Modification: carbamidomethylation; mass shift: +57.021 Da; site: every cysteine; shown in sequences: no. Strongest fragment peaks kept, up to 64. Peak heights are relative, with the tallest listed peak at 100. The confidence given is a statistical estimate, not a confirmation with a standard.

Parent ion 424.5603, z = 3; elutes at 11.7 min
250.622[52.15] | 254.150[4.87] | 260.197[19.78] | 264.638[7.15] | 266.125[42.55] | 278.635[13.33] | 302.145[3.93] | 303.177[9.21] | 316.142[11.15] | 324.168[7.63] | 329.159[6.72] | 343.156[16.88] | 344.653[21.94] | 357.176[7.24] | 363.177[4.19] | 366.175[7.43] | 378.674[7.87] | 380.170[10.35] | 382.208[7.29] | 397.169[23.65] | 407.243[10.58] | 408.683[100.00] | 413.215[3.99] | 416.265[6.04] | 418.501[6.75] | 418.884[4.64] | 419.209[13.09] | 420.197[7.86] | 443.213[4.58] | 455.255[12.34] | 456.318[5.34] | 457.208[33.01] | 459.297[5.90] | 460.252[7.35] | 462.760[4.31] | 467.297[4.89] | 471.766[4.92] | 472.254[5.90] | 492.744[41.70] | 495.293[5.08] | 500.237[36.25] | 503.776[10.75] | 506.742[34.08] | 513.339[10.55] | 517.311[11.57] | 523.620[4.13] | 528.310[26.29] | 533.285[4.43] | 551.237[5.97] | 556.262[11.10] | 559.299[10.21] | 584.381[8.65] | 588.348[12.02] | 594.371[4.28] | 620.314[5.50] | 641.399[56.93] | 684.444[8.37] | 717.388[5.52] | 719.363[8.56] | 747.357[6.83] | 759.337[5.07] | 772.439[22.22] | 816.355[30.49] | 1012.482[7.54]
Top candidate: HQPHMGAGPVIK
Confidence in the match: very high
PTMs: none; Chemical formula: C56H90N18O14S; Cleavages seen: 9 of 11; Protein: M18 family aminopeptidase (MXAN_2382, Q1D9S1); Residues: 349-360; Organism: Myxococcus xanthus; Order not shown by the fragments: H1-Q2, I11-K12
Peak assignments: [(250.622, "b4^2+"), (254.150, "internal GPV"), (260.197, "y2"), (266.125, "b2"), (316.142, "b5^2+"), (344.653, "b6^2+"), (363.177, "b3"), (380.170, "b7^2+"), (397.169, "internal HMGA"), (408.683, "b8^2+"), (418.884, "prec-NH3^3+"), (455.255, "y9^2+"), (456.318, "y4"), (457.208, "b9^2+"), (500.237, "b4"), (503.776, "y10^2+"), (506.742, "b10^2+"), (513.339, "y5"), (551.237, "internal PHMGAG"), (559.299, "y11-NH3^2+"), (584.381, "y6"), (641.399, "y7"), (759.337, "b7"), (772.439, "y8"), (816.355, "b8"), (1012.482, "b10")]
Likely also present: RFDHEATLAGR (3+), giving y3 303.177, y4 416.265, y5 517.311, b4 556.262, y6 588.348, y7 717.388

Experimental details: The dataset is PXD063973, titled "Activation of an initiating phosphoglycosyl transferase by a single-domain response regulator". Sample species: Myxococcus xanthus DK 1622. Conditions of this sample: strain: DK1622 background; material: cells. Peptides were generated by digestion with trypsin. Mass spectrometer Orbitrap Exploris 480, fragmentation HCD.